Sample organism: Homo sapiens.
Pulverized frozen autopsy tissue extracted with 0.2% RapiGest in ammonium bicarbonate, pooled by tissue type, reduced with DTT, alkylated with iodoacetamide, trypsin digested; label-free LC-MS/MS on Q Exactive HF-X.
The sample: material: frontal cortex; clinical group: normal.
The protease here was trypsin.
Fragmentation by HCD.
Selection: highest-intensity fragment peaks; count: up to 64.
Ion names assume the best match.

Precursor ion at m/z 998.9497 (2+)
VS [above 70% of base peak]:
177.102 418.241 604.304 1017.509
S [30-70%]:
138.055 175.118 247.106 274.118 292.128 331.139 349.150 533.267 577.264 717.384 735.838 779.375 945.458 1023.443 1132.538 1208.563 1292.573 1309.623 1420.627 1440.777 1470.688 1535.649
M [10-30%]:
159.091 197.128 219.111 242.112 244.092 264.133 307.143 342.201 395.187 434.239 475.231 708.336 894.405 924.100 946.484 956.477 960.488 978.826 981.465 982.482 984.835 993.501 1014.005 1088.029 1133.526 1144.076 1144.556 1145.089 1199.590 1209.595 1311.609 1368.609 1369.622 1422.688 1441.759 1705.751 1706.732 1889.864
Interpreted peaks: y1 +R 175.118 | y4 +GSV 418.241 | y5 +D 533.267 | y6 +A 604.304 | y7 +L 717.384 | y9 +GW 960.488 | y10 +G 1017.509 | y11 +D 1132.538 | y12 +C(+57.02) 1292.573 | y13 +Q 1420.627 | y14 +D 1535.649 | y16 +GL 1705.751 | b2 +(+57.02)-FS 292.128 | b3 +G 349.150 | b5 +LD 577.264 | b2-H2O 274.118 | b3-H2O 331.139 | a1 177.102 | a2 264.133 | int DQ 244.092 | immonium W 159.091
Ranked matches: {"(+57.02)-FSGLDQC(+57.02)DGGWLADGSVR": 0.65}